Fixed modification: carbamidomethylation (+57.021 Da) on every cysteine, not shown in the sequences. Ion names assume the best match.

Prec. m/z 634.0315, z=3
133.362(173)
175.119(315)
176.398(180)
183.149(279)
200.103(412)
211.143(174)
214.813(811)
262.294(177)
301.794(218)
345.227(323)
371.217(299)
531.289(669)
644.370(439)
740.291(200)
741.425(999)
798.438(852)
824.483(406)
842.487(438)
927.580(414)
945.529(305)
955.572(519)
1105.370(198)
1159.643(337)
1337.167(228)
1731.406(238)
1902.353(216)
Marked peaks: y7 741.425; y8 798.438; y5 531.289; b9 955.572; y6 644.370; b8 842.487; a9 927.580; b8-H2O 824.483; b11 1159.643; y3 345.227; y1 175.119; y9 945.529; b7 2+ 371.217; internal PI-CO 183.149; internal PI 211.143
First choice: AGFLRPVTIFGPIADVAR, 0.99
PTMs: none; Chemical formula: C89H142N24O22; Calculated monoisotopic mass: 1899.0731 Da; Error: -0.2 ppm; Matched intensity: 69%; Observed mass: 1899.073 Da; Order taken from the database: A1-V7, A14-D15, V16-A17

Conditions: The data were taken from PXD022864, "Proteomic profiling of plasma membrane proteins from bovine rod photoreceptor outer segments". The study covers Bos taurus and Mus musculus. Conditions of this sample: material: retina serial section; section number: 2. The proteins had been digested by trypsin. Instrument and fragmentation method: Q Exactive HF, HCD.